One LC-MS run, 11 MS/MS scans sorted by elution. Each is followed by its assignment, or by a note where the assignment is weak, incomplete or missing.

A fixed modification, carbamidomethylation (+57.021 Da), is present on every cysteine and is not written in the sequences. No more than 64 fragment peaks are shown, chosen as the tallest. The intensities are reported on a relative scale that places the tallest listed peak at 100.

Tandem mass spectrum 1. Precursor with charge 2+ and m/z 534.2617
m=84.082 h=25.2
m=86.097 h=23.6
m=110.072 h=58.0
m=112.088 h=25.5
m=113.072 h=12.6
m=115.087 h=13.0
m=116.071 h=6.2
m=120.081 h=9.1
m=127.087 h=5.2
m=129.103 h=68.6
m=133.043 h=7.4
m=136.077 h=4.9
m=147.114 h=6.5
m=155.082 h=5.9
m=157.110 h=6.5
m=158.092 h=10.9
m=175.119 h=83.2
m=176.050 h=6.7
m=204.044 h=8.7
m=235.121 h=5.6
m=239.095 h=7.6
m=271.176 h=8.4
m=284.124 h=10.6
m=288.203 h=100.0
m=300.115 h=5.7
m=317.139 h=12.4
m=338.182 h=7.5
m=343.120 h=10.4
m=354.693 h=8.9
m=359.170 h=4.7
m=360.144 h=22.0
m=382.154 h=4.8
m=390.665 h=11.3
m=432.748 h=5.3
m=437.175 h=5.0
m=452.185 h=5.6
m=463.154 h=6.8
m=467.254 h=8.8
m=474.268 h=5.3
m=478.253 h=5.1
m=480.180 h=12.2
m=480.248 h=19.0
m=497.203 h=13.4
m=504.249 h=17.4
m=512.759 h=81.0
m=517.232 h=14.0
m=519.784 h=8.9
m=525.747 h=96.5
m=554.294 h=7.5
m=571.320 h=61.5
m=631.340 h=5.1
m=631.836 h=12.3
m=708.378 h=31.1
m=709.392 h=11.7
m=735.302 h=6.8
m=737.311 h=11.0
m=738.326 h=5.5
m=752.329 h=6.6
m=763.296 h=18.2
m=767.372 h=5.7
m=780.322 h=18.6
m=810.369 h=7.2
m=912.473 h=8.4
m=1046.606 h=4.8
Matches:
* (carb)-CRHPGELR (prob. 99%)
Precursor error: -0.2 ppm
Matched intensity: 63%
Species: Homo sapiens
Order not shown by the fragments: G5-E6
Peak labels: {"86.097": "imm(L/I)", "110.072": "imm(H)", "112.088": "imm(R-NH3)", "127.087": "int. PG-CO", "133.043": "imm(C(cam))", "155.082": "int. PG", "157.110": "y1-H2O", "158.092": "y1-NH3", "175.119": "y1", "176.050": "a1", "204.044": "b1", "235.121": "int. HP", "271.176": "y2-NH3", "284.124": "int. PGE", "288.203": "y2", "317.139": "b5-H2O 2+", "343.120": "b2-NH3", "354.693": "y6 2+", "360.144": "b2", "382.154": "b6-NH3 2+", "390.665": "b6 2+", "432.748": "y7 2+", "474.268": "y4", "480.180": "b3-NH3", "497.203": "b3", "525.747": "p-NH3 2+", "554.294": "y5-NH3", "571.320": "y5", "708.378": "y6", "752.329": "a6", "763.296": "b6-NH3", "780.322": "b6"}

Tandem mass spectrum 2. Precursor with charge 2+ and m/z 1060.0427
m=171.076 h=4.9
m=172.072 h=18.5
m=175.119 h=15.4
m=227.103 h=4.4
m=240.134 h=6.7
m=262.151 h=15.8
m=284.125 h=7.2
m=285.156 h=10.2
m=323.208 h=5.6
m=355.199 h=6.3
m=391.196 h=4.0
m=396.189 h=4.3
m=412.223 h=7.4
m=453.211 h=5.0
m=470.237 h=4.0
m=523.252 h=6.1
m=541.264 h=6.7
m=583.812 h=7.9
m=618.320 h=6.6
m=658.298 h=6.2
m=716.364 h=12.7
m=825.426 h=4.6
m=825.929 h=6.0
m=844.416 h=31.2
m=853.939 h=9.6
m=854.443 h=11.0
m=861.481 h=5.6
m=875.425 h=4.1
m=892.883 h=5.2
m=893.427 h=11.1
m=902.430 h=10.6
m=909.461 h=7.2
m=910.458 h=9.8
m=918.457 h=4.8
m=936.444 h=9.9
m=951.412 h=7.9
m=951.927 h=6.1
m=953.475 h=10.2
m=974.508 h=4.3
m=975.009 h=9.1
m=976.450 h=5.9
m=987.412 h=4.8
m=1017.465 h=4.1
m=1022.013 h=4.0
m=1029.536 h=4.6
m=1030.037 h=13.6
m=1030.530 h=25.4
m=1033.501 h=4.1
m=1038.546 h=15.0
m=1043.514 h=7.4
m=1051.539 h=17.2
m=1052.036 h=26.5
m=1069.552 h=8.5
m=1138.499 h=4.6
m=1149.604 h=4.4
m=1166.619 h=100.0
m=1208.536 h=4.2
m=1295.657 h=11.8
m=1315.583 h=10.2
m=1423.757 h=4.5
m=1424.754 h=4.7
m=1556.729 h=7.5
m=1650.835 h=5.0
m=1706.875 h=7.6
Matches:
* (carb)-QLQGPEKEPPKPEQVESR (prob. 99%)
Precursor error: +0.1 ppm
Matched intensity: 63%
Species: Homo sapiens
Order not shown by the fragments: P5-E6, P9-K11, P12-E13, Q14-V15
Peak labels: {"172.072": "b1", "175.119": "y1", "227.103": "int. PE", "262.151": "y2", "284.125": "int. GPE", "285.156": "b2", "323.208": "int. PPK", "355.199": "int. PEK", "391.196": "y3", "396.189": "b3-NH3", "412.223": "int. GPEK", "453.211": "b4-NH3", "470.237": "b4", "583.812": "y10 2+", "618.320": "y5", "825.426": "y14 2+", "825.929": "y14 2+ 13C", "844.416": "y7", "853.939": "y15 2+", "854.443": "y15 2+ 13C", "909.461": "y16-NH3 2+", "936.444": "b8-NH3", "953.475": "b8", "974.508": "y17 2+", "975.009": "y17 2+ 13C", "1033.501": "b9-NH3", "1051.539": "p-NH3 2+", "1052.036": "p-NH3 2+ 13C", "1166.619": "y10", "1295.657": "y11", "1423.757": "y12", "1424.754": "y12 13C", "1706.875": "y15"}

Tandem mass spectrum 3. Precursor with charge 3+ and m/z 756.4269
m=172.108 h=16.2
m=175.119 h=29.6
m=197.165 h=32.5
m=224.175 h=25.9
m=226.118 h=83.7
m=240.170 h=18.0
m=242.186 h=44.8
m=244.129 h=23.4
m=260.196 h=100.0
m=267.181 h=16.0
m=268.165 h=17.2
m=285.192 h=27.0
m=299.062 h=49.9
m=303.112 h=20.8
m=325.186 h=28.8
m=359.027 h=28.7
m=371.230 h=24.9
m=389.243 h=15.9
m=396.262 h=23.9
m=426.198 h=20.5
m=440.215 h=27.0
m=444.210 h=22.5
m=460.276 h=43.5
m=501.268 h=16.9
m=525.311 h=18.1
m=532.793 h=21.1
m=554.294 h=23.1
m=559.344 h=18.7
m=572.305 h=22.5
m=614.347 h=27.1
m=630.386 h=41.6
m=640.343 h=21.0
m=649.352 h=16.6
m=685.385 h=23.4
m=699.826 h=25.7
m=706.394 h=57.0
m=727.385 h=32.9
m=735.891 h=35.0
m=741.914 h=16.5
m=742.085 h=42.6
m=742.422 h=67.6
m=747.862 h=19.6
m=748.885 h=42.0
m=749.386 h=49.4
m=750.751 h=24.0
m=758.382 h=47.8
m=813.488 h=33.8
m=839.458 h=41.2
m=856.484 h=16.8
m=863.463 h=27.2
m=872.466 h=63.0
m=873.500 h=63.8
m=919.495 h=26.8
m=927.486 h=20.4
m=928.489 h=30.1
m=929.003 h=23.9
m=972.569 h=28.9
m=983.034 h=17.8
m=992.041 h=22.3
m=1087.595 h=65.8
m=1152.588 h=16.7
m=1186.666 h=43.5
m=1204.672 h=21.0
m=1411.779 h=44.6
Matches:
* (carb)-KLKEDKAPQVDVDKAVAELK (prob. 99%)
Precursor error: +2.5 ppm
Matched intensity: 54%
Species: Homo sapiens
Order not shown by the fragments: K3-E4, D5-K6, P8-Q9, D13-K14, L19-K20
Peak labels: {"172.108": "b1", "226.118": "int. PQ", "242.186": "y2-H2O", "244.129": "int. DK", "260.196": "y2", "267.181": "b2-H2O", "268.165": "b2-NH3", "285.192": "b2", "325.186": "int. PQV", "371.230": "y3-H2O", "389.243": "y3", "396.262": "b3-NH3", "440.215": "int. PQVD", "444.210": "int. EDKA", "460.276": "y4", "501.268": "int. KEDK", "525.311": "b4-NH3", "532.793": "b9-NH3 2+", "559.344": "y5", "630.386": "y6", "649.352": "y12-NH3 2+", "706.394": "y13 2+", "741.914": "y14 2+", "750.751": "p-NH3 3+", "839.458": "b7-NH3", "856.484": "b7", "863.463": "y16 2+", "873.500": "y8", "972.569": "y9", "983.034": "y18-H2O 2+", "992.041": "y18 2+", "1087.595": "y10", "1186.666": "y11", "1411.779": "y13"}

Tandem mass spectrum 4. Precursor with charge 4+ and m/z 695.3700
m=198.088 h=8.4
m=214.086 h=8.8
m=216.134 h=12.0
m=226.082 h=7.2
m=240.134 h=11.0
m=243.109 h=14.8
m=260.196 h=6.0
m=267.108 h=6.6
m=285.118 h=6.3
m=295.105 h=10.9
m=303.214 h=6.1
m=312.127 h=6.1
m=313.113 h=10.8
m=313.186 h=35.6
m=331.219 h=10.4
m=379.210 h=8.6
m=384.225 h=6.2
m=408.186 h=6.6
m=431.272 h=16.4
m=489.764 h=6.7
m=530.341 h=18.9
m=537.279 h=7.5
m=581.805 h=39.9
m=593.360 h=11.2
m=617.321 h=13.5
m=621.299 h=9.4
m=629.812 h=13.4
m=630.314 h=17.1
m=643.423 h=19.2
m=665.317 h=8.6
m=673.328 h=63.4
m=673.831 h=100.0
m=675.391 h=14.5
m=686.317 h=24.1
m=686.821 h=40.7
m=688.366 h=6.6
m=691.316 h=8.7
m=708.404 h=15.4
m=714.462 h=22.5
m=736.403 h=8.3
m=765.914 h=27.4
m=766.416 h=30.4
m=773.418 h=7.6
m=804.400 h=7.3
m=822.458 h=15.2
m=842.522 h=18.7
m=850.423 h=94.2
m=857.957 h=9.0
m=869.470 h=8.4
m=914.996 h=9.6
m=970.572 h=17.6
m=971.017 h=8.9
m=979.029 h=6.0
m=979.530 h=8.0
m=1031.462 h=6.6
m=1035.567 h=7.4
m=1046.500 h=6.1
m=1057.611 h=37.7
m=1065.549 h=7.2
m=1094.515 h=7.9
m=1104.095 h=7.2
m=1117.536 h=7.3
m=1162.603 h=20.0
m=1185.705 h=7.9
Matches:
* (carb)-QASIQ(deam)HIQNAIDTEKSQQALVQKR (prob. 60%)
* (carb)-QASIQHIQNAIDTEKSQQALVQKR as its M+1 isotope (prob. 35%)
Species: Homo sapiens
Peak labels for the first candidate: {"216.134": "int. KS", "226.082": "b2-NH3", "243.109": "b2", "267.108": "int. Q(deam)H", "303.214": "y2", "312.127": "b3-H2O", "313.113": "b3-NH3", "313.186": "int. QAL", "379.210": "int. HIQ", "431.272": "y3", "530.341": "y4", "593.360": "y10 2+", "643.423": "y5", "673.328": "b12-H2O 2+", "673.831": "b12-H2O 2+ 13C", "691.316": "b6-H2O", "708.404": "y12 2+", "714.462": "y6", "736.403": "y19 3+", "765.914": "y13 2+", "766.416": "y13 2+ 13C", "804.400": "b7-H2O", "822.458": "y14 2+", "842.522": "y7", "914.996": "y16 2+", "970.572": "y8", "979.029": "y17 2+", "979.530": "y17 2+ 13C", "1035.567": "y18 2+", "1046.500": "b9-H2O", "1057.611": "y9", "1104.095": "y19 2+", "1117.536": "b10-H2O", "1185.705": "y10"}

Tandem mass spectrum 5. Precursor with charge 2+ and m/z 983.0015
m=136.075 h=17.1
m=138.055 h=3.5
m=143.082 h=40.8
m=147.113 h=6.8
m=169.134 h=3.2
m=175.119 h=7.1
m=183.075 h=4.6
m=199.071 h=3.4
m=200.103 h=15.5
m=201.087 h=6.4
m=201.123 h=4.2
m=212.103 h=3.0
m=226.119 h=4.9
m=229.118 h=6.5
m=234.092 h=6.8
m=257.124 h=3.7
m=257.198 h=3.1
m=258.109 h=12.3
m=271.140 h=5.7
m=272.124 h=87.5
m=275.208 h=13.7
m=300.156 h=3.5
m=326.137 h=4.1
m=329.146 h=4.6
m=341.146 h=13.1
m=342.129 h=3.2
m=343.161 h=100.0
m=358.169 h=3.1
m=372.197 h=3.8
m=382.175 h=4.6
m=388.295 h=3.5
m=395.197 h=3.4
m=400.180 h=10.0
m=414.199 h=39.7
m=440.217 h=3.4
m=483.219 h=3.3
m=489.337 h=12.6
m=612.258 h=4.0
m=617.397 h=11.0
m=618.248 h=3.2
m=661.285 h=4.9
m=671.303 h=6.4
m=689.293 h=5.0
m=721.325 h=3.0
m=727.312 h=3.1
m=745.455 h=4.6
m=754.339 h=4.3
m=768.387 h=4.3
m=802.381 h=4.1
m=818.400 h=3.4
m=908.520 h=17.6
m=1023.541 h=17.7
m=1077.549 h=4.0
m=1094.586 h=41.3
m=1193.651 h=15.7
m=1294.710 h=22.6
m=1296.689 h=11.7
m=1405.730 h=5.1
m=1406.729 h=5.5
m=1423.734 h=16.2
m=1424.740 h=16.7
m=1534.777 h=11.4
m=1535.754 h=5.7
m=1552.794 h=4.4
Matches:
* (carb)-VEAAQETVADYQQTIKK (prob. 99%)
Precursor error: +1.7 ppm
Matched intensity: 81%
Species: Homo sapiens
Order not shown by the fragments: none
Peak labels: {"136.075": "imm(Y)", "143.082": "b1", "147.113": "y1", "183.075": "int. EA-H2O", "200.103": "int. AQ", "201.087": "int. EA", "201.123": "int. TV", "257.124": "int. QQ", "257.198": "y2-H2O", "258.109": "int. QE", "271.140": "int. AAQ", "272.124": "b2", "275.208": "y2", "329.146": "int. AQE", "343.161": "b3", "358.169": "int. QQT", "388.295": "y3", "400.180": "int. EAAQ", "414.199": "b4", "489.337": "y4", "617.397": "y5", "671.303": "b6", "745.455": "y6", "754.339": "b7-H2O", "908.520": "y7", "1023.541": "y8", "1077.549": "y9-NH3", "1094.586": "y9", "1193.651": "y10", "1294.710": "y11", "1405.730": "y12-H2O", "1406.729": "y12-NH3", "1423.734": "y12", "1424.740": "y12 13C", "1534.777": "y13-NH3"}

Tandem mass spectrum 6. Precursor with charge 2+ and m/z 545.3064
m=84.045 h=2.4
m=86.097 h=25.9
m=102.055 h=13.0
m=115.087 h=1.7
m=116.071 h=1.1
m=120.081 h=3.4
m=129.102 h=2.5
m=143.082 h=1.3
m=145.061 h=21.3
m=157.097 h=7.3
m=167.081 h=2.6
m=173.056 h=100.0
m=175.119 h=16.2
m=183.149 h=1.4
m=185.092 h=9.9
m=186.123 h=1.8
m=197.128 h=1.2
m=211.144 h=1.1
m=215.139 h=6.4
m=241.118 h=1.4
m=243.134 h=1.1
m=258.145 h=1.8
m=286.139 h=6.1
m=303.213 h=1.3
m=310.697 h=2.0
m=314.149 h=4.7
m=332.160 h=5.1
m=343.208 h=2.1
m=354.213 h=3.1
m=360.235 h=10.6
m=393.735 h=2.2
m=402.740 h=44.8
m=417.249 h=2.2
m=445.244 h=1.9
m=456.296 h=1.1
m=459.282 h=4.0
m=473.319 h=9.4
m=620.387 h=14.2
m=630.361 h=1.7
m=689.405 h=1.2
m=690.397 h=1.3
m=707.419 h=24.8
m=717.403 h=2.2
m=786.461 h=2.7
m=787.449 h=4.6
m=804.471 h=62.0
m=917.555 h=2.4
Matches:
* (carb)-ELPSFLGKR (prob. 99%)
Precursor error: +0.4 ppm
Matched intensity: 95%
Species: Homo sapiens
Order not shown by the fragments: none
Peak labels: {"84.045": "imm(E-H2O)", "86.097": "imm(L/I)", "102.055": "imm(E)", "120.081": "imm(F)", "145.061": "a1", "157.097": "int. PS-CO", "167.081": "int. PS-H2O", "173.056": "b1", "175.119": "y1", "183.149": "int. LP-CO", "185.092": "int. PS", "186.123": "int. GK", "211.144": "int. LP", "258.145": "a2", "286.139": "b2", "303.213": "y2", "310.697": "y5 2+", "314.149": "int. PSF-H2O", "332.160": "int. PSF", "343.208": "y3-NH3", "354.213": "y6 2+", "360.235": "y3", "393.735": "y7-H2O 2+", "402.740": "y7 2+", "445.244": "int. LPSF", "456.296": "y4-NH3", "459.282": "y8 2+", "473.319": "y4", "620.387": "y5", "630.361": "int. PSFLGK", "689.405": "y6-H2O", "690.397": "y6-NH3", "707.419": "y6", "786.461": "y7-H2O", "787.449": "y7-NH3", "804.471": "y7", "917.555": "y8"}

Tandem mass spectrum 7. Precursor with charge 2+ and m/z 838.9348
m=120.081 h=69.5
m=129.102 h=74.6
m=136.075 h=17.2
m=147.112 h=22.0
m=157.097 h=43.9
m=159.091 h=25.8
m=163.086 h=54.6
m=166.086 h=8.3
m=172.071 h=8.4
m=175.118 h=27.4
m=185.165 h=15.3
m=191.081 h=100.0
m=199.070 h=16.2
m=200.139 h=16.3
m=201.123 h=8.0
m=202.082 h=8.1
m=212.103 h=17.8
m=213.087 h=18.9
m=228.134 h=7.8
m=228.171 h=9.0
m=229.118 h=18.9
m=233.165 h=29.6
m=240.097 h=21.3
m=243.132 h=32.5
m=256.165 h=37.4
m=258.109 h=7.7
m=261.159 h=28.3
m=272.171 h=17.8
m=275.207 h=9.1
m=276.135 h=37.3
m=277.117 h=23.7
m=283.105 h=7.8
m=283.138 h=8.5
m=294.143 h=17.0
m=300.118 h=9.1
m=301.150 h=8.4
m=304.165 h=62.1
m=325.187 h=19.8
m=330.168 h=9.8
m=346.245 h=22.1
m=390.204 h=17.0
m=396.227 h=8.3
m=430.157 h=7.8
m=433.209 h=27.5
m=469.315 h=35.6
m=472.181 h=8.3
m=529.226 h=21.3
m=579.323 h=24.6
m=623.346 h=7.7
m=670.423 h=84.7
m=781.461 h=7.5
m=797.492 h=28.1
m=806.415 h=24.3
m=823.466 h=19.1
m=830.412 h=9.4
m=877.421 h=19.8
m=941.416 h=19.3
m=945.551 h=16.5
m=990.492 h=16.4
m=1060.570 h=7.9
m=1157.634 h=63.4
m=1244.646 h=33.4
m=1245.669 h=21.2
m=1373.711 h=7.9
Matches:
* (carb)-FLESPDFQPNIAKK (prob. 99%)
Precursor error: -1.1 ppm
Matched intensity: 57%
Order not shown by the fragments: F7-Q8, P9-I11
Peak labels: {"120.081": "imm(F)", "129.102": "y1-H2O", "147.112": "y1", "163.086": "a1", "191.081": "b1", "200.139": "int. AK", "212.103": "int. PN", "213.087": "int. PD", "228.134": "int. NI", "243.132": "int. LE", "275.207": "y2", "276.135": "int. FQ", "300.118": "int. SPD", "304.165": "b2", "325.187": "int. PNI", "330.168": "int. LES", "346.245": "y3", "396.227": "int. PNIA", "433.209": "b3", "579.323": "y10 2+", "670.423": "y6", "781.461": "y7-NH3", "830.412": "p-NH3 2+", "945.551": "y8", "1060.570": "y9", "1157.634": "y10", "1244.646": "y11", "1373.711": "y12"}

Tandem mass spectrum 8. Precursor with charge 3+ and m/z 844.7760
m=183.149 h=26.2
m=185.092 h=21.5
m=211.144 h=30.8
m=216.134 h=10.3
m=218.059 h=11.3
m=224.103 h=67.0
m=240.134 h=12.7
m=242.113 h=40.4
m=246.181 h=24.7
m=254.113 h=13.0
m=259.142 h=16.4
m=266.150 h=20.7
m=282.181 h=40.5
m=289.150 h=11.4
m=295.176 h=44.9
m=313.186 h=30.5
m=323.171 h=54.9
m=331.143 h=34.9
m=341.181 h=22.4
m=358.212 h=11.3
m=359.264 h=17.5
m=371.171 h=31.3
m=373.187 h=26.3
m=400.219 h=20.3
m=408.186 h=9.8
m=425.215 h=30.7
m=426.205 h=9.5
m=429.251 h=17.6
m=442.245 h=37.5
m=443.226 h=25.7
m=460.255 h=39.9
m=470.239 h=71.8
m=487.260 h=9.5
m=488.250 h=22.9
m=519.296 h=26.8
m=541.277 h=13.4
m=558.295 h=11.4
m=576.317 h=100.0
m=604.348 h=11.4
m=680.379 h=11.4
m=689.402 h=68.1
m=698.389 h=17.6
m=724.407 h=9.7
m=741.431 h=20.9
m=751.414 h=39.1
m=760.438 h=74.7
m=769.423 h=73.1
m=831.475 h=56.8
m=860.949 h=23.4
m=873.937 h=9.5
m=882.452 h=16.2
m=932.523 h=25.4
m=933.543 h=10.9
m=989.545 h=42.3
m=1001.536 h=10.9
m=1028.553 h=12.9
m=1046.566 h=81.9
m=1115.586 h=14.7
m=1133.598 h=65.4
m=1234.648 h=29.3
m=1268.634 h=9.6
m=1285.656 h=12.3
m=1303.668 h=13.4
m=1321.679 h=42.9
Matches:
* GPSVFPLAPSSK(carb)STSGGTAALGCLVK (prob. 99%)
Precursor error: +0.3 ppm
Matched intensity: 81%
Order not shown by the fragments: G1-S3, P6-L7, P9-K12, V25-K26
Peak labels: {"183.149": "int. PL-CO", "185.092": "int. PS", "211.144": "int. PL", "218.059": "int. GC", "224.103": "b3-H2O", "242.113": "b3", "246.181": "y2", "259.142": "int. SK(carb)", "282.181": "int. PLA", "313.186": "a4", "323.171": "b4-H2O", "331.143": "int. LGC", "341.181": "b4", "358.212": "int. FPL", "359.264": "y3", "373.187": "int. CLV", "429.251": "int. FPLA", "443.226": "int. PSSK(carb)", "460.255": "a5", "470.239": "b5-H2O", "488.250": "b5", "519.296": "y4", "558.295": "y12-H2O 2+", "576.317": "y5", "680.379": "b7-H2O", "689.402": "y6", "698.389": "b7", "741.431": "a8", "751.414": "b8-H2O", "760.438": "y7", "769.423": "b8", "831.475": "y8", "873.937": "y18-NH3 2+", "882.452": "y18 2+", "932.523": "y9", "989.545": "y10", "1028.553": "y11-H2O", "1046.566": "y11", "1115.586": "y12-H2O", "1133.598": "y12", "1234.648": "y13", "1303.668": "y14-H2O", "1321.679": "y14"}

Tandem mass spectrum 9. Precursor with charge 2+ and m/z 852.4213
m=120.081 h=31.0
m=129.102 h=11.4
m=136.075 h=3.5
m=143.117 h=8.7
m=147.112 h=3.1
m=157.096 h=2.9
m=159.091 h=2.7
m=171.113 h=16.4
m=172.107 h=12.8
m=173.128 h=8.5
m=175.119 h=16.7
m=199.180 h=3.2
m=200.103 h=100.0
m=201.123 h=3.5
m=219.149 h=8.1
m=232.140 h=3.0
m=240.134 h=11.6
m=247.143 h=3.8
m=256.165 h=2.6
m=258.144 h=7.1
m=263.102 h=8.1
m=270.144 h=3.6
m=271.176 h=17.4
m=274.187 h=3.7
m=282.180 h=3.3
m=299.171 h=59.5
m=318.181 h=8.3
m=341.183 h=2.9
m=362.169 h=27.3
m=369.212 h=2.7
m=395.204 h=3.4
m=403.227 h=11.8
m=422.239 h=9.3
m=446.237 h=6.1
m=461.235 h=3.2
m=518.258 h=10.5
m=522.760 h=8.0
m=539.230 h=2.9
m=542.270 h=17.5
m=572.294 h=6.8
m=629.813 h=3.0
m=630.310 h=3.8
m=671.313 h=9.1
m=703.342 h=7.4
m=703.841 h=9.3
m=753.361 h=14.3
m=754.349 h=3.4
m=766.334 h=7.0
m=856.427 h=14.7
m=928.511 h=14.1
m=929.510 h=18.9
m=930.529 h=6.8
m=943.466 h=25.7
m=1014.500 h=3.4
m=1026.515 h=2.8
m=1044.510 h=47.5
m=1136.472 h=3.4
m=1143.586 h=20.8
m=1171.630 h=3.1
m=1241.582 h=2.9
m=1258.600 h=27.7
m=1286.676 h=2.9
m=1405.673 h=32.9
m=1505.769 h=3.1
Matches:
* (carb)-GVVFDVTSGKEFYGR (prob. 99%)
Precursor error: -2.0 ppm
Matched intensity: 75%
Species: Homo sapiens
Order not shown by the fragments: G1-V2, G9-K10
Peak labels: {"120.081": "imm(F)", "136.075": "imm(Y)", "172.107": "a2", "173.128": "int. VT-CO", "175.119": "y1", "200.103": "b2", "201.123": "int. VT", "219.149": "int. VF-CO", "232.140": "y2", "240.134": "int. KE-H2O", "247.143": "int. VF", "258.144": "int. KE", "263.102": "int. FD", "271.176": "a3", "299.171": "b3", "362.169": "int. VFD", "395.204": "y3", "446.237": "b4", "461.235": "int. VVFD", "522.760": "y9 2+", "542.270": "y4", "572.294": "y10 2+", "629.813": "y11 2+", "630.310": "y11 2+ 13C", "671.313": "y5", "703.342": "y12 2+", "703.841": "y12 2+ 13C", "856.427": "y7", "943.466": "y8", "1044.510": "y9", "1143.586": "y10", "1241.582": "y11-NH3", "1258.600": "y11", "1405.673": "y12"}

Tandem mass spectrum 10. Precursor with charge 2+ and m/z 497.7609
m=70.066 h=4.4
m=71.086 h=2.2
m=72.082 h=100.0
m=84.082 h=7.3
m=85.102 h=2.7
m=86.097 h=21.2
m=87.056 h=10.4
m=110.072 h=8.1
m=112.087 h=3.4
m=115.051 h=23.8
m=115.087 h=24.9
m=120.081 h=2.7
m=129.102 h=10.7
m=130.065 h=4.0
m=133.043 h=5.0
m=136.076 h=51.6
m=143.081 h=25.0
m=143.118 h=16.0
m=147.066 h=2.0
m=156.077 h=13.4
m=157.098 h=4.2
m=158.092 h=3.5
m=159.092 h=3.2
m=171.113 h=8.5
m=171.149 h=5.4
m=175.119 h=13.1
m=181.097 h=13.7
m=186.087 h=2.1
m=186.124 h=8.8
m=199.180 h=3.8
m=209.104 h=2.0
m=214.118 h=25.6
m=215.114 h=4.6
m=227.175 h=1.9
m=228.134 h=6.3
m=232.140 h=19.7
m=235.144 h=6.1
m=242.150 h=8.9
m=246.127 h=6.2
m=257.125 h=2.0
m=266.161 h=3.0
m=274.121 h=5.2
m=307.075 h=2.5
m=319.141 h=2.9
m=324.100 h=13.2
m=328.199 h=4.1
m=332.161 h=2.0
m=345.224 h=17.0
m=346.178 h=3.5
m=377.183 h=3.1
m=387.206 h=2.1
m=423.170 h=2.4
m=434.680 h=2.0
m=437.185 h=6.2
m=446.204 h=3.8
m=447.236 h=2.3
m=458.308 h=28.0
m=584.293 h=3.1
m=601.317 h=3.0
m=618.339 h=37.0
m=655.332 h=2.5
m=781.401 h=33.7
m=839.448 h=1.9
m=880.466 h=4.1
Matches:
* (carb)-AVYCIIGR (prob. 99%)
Precursor error: +0.7 ppm
Matched intensity: 72%
Species: Homo sapiens
Order not shown by the fragments: none
Peak labels: {"72.082": "imm(V)", "86.097": "imm(L/I)", "87.056": "a1", "112.087": "imm(R-NH3)", "115.051": "b1", "133.043": "imm(C(cam))", "136.076": "imm(Y)", "143.118": "int. IG-CO", "158.092": "y1-NH3", "171.113": "int. IG", "175.119": "y1", "186.124": "a2", "199.180": "int. II-CO", "214.118": "b2", "215.114": "y2-NH3", "227.175": "int. II", "232.140": "y2", "246.127": "int. CI-CO", "274.121": "int. CI", "324.100": "int. YC", "328.199": "y3-NH3", "345.224": "y3", "377.183": "b3", "387.206": "int. CII", "423.170": "int. VYC", "437.185": "int. YCI", "458.308": "y4", "601.317": "y5-NH3", "618.339": "y5", "781.401": "y6", "880.466": "y7"}

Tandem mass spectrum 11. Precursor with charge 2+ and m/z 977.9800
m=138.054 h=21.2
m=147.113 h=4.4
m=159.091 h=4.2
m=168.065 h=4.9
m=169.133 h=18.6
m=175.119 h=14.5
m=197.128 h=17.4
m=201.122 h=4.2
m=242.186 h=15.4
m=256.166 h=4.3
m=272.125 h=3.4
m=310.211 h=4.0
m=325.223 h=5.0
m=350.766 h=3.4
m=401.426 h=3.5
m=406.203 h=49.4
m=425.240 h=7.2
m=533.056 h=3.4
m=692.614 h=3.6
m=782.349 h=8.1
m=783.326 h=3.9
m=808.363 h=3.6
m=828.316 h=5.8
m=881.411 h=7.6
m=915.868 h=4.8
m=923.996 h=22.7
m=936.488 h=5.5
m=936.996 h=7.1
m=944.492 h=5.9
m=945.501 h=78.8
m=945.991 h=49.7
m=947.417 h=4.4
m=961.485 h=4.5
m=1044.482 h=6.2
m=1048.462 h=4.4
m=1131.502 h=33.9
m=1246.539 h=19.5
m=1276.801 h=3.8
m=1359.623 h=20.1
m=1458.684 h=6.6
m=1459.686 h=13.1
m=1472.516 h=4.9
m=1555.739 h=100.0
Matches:
* (carb)-DLKPVLDSYVFNDGSSR (prob. 99%)
Precursor error: +1.1 ppm
Matched intensity: 55%
Species: Homo sapiens
Order not shown by the fragments: D1-L2, F11-D13, G14-S16
Peak labels: {"169.133": "int. PV-CO", "175.119": "y1", "197.128": "int. PV", "242.186": "int. LK", "272.125": "b2", "310.211": "int. PVL", "325.223": "int. KPV", "406.203": "y4", "425.240": "int. PVLD", "782.349": "y7", "881.411": "y8", "1044.482": "y9", "1131.502": "y10", "1246.539": "y11", "1359.623": "y12", "1458.684": "y13", "1555.739": "y14"}

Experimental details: The sample material stems from Homo sapiens. Sample conditions: material: lung tissue; clinical group: lung squamous cell carcinoma tumor; method: label-free LC-MS/MS, Q Exactive, basic reversed-phase fractionation; fraction: bRPLC fraction 12. Digestion enzyme: trypsin. Fragmentation by HCD.